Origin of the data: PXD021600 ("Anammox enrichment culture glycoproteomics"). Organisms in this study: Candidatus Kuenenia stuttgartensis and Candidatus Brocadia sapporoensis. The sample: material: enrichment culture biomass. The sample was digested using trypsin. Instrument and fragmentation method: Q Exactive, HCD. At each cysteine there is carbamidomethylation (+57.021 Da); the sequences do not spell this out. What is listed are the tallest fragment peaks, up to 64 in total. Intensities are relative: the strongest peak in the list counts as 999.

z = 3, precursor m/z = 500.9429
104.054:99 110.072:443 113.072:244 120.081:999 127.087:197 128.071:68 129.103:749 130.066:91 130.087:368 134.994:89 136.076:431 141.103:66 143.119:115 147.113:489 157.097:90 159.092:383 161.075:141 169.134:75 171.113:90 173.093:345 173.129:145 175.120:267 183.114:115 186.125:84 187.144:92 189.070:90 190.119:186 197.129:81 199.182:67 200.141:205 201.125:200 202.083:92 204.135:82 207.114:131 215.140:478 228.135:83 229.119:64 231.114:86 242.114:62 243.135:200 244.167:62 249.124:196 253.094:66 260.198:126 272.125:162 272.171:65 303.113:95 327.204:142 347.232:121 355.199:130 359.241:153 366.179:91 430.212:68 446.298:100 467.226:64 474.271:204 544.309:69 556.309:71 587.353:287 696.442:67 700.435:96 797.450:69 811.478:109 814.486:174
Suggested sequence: IEFSNVDHIVSLK (secure, 99%)
Calculated monoisotopic mass: 1499.7984 Da | Precursor error: +5.6 ppm | Share of listed intensity explained: 39% | Bonds covered: 8 of 12 | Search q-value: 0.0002 | Neutral mass: 1499.807 Da
Peak labels: 110.072 [imm(H)]; 120.081 [imm(F)]; 129.103 [y_1-H2O]; 130.087 [y_1-NH3]; 147.113 [y_1]; 215.140 [a_2]; 243.135 [b_2]; 260.198 [y_2]; 347.232 [y_3]; 366.179 [internal-DHI]; 446.298 [y_4]; 556.309 [y_10++]; 696.442 [y_6]; 811.478 [y_7]